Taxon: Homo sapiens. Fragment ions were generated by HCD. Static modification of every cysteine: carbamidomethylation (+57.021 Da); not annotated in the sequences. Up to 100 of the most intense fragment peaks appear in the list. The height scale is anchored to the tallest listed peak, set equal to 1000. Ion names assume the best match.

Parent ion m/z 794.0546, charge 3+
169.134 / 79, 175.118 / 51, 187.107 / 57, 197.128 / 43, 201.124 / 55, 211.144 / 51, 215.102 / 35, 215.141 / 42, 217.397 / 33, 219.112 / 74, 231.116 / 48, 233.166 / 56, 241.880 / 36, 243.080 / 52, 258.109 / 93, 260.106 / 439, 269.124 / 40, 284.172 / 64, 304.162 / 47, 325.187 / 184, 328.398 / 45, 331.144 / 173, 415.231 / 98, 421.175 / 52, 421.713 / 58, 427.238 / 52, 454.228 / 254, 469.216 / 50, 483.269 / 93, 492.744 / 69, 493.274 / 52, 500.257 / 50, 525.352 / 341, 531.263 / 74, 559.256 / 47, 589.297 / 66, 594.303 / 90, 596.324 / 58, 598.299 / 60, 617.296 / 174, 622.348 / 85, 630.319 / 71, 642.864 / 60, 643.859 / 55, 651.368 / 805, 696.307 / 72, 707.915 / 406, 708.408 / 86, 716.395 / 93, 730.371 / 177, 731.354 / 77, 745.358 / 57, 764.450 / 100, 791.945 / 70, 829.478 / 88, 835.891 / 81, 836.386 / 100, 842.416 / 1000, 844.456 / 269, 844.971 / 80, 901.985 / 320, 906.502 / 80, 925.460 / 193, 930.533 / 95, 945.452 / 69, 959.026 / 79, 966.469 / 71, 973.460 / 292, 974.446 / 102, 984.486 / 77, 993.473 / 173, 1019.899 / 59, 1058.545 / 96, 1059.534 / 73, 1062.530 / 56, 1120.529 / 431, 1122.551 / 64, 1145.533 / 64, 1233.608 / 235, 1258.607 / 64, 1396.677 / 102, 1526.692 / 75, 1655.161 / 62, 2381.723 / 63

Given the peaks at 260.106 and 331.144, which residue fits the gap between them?
The gap amounts to 71.038; the matching residue is alanine (A) at residue mass 71.037.

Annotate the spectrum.
y2 +HK (284.172), y4 +QA (483.269), y5 +D (598.299), y6 +F (745.358), y7 +P (842.416), y7^2 (421.713), y8 +M (973.460), y9 +F (1120.529), y10 +L (1233.608), y11 +Y (1396.677), y15^2 (925.460), b2 +MQ (260.106), b3 +A (331.144), b5 +SL (531.263), b9 (984.486), b2-NH3 (243.080), b9-H2O (966.469), int. PVQ (325.187), int. QEY (421.175), int. PVQE (454.228), int. PFDQA (559.256), int. PVQEY (617.296)

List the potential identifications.
MQASLPVQEYLFMPFDQAHK, very strong, 99%

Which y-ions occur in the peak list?
y2, y4, y5, y6, y7, y8, y9, y10, y11 and y15.

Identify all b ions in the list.
b2, b3, b5 and b9.

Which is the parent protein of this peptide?
THO complex subunit 5 (THOC5, Q13769), residues 237 to 256.

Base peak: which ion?
m/z 842.416: y7, the last 7 residues (PFDQAHK), charge 1+.